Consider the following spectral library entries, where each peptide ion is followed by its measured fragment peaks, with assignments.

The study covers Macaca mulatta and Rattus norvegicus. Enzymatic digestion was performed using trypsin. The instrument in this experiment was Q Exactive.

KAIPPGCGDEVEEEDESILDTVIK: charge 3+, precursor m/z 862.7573
185.091=0.047
195.111=0.048 "int PP"
197.163=0.219
199.070=0.067 "int ES-H2O"
200.138=0.062 "b2+"
201.122=0.053 "int SI"
213.085=0.054
217.081=0.132 "int ES"
227.065=0.065 "int DE-H2O"
229.116=0.069 "int EV"
231.096=0.142 "int EE-CO"
241.081=0.196 "int EE-H2O"
244.091=0.063
245.075=0.268 "int DE"
259.091=0.176 "int EE"
260.194=0.310 "y2+"
285.226=0.064 "a3+"
295.210=0.294 "b3-H2O+"
312.154=0.064 "int ESI-H2O"
313.187=0.057
313.221=1.000 "b3+"
314.095=0.079
330.163=0.075 "int ESI"
356.106=0.122
359.263=0.147 "y3+"
429.233=0.115 "int SILD"
460.312=0.348 "y4+"
485.149=0.054
527.186=0.220 "int PPGCGD"
575.335=0.456 "y5+"
656.224=0.267
688.420=0.747 "y6+"
755.298=0.288
756.318=0.056
801.510=0.296 "y7+"
840.411=0.065
884.344=0.368
888.535=0.506 "y8+"
923.471=0.056
928.463=0.048
940.458=0.058
968.448=0.521 "b10+"
969.438=0.230
985.398=0.054
1013.375=0.223
1017.570=0.285 "y9+"
1049.494=0.066 "b11-H2O+"
1067.516=0.384 "b11+"
1132.601=0.368 "y10+"
1137.513=0.053 "y21++"
1138.019=0.177
1142.428=0.131
1143.410=0.066
1196.556=0.264 "b12+"
1257.445=0.287
1261.643=0.203 "y11+"
1325.590=0.155 "b13+"
1372.669=0.053 "y12-H2O+"
1386.502=0.132
1390.677=0.227 "y12+"
1454.630=0.054 "b14+"
1455.527=0.073
1519.707=0.124 "y13+"
2501.544=0.054
Confidence: 0.99

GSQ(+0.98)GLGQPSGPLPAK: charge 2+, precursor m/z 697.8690
101.071=0.076 "immonium Q"
102.055=0.140
127.086=0.053
129.102=0.140 "y1-H2O+"
137.009=0.142
143.117=0.098
145.060=0.077 "b2+"
147.113=0.118 "y1+"
155.081=0.156
159.076=0.047
171.076=0.074
171.112=0.095
173.092=0.067
175.119=0.057
183.076=0.086
186.087=0.067
187.071=0.067
200.103=0.056
201.086=0.066
226.118=0.147
228.133=0.066 "int GLG"
244.129=0.057
256.093=0.088 "b3-H2O+"
272.123=0.073
297.155=0.048
312.118=0.077
313.113=0.087 "b4-H2O+"
315.202=0.347 "y3+"
331.123=0.067 "b4+"
341.145=0.127
360.199=0.047
380.195=0.050
398.206=0.091
408.185=0.047
413.729=0.116
416.213=0.147 "a5+"
424.257=0.059
426.198=0.115 "b5-H2O+"
431.234=0.110
444.207=0.072 "b5+"
452.250=0.092 "int PSGPL"
490.766=0.215
525.338=0.057 "y5+"
582.363=0.081 "y6+"
601.343=0.267
611.276=0.099 "b7-H2O+"
669.393=0.055 "y7+"
694.312=0.053
713.366=0.047
722.282=0.075
729.402=0.066
758.449=0.058
766.443=1.000 "y8+"
826.448=0.143
877.476=0.073 "y9-NH3+"
883.470=0.133
951.523=0.451 "y10+"
974.519=0.062
979.383=0.107
980.533=0.215
1064.611=0.048 "y11+"
1089.551=0.085
1121.620=0.085 "y12+"
1160.594=0.062
Confidence: 0.98

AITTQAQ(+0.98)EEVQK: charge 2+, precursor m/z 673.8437
97.493=0.082
101.071=0.159 "immonium Q"
110.071=0.111
118.032=0.109
129.102=0.387 "y1-H2O+"
130.086=0.152 "y1-NH3+"
137.008=0.044
147.112=0.201 "y1+"
157.133=0.799 "a2+"
173.128=0.045
175.106=0.077 "int TT-CO"
175.119=0.084
185.092=0.139 "int TT-H2O"
185.128=0.524 "b2+"
186.123=0.101
197.091=0.043
201.123=0.077 "int EV-CO"
203.101=0.112 "int TT"
212.102=0.082 "int TQ-H2O"
214.118=1.000
215.102=0.073
215.138=0.077 "int IT"
228.133=0.042 "int VQ"
229.116=0.137 "int EV"
230.113=0.079 "int TQ"
244.165=0.101
245.075=0.156
247.128=0.089
257.160=0.081 "y2-H2O+"
258.144=0.125 "y2-NH3+"
268.165=0.173 "b3-H2O+"
275.170=0.118 "y2+"
286.175=0.132 "b3+"
313.148=0.087 "int TTQ-H2O"
313.186=0.216
315.129=0.044
329.144=0.122 "int QAQ(+0.98)"
331.158=0.040 "int TTQ"
344.145=0.258
362.154=0.081
369.212=0.095 "b4-H2O+"
374.238=0.111 "y3+"
397.208=0.040
402.196=0.081 "int TTQA"
411.187=0.094
428.213=0.191
441.161=0.073
458.188=0.165 "int QAQ(+0.98)E"
471.729=0.078 "y8-H2O++"
503.280=0.113 "y4+"
540.225=0.041
557.252=0.085
558.240=0.041
563.773=0.091
632.326=0.147 "y5+"
656.324=0.103
743.350=0.040 "y6-H2O+"
761.367=0.216 "y6+"
832.401=0.489 "y7+"
902.478=0.043
943.430=0.162 "y8-NH3+"
960.456=0.180 "y8+"
1061.501=0.217 "y9+"
1162.552=0.323 "y10+"
Confidence: 0.99

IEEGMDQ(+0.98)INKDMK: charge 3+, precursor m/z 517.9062
110.071=0.067
113.071=0.046
120.081=0.061
129.102=0.337 "y1-H2O+"
130.086=0.131 "y1-NH3+"
136.075=0.028
137.008=0.047
142.122=0.166
147.112=0.236 "y1+"
152.107=0.028
157.133=0.028
169.133=0.060
175.119=0.194
185.091=0.051
187.071=0.026
187.143=0.337
197.128=0.207
215.138=1.000 "a2+"
225.122=0.089 "b2-H2O+"
226.118=0.051
231.097=0.063
241.080=0.053
243.133=0.363 "b2+"
245.076=0.061
278.152=0.387 "y2+"
300.100=0.049
338.206=0.049
347.166=0.165
349.188=0.098
353.144=0.062
358.169=0.026 "int NKD"
372.224=0.057
393.179=0.057 "y3+"
415.128=0.049
439.257=0.040
453.235=0.051
461.181=0.028
462.275=0.025
478.205=0.199
504.278=0.026
527.227=0.065
544.168=0.026
548.287=0.043
579.254=0.457
600.293=0.050
635.315=0.125 "y5+"
644.280=0.056
650.332=0.107
680.301=0.737
707.365=0.062
710.807=0.050 "y12-H2O++"
748.399=0.058 "y6+"
764.375=0.069
775.389=0.026
793.384=0.529
808.418=0.064
821.399=0.524
877.447=0.064 "y7+"
903.391=0.025
905.448=0.026
922.445=0.546
958.519=0.047
992.469=0.090 "y8+"
1180.529=0.029 "y10+"
Confidence: 0.99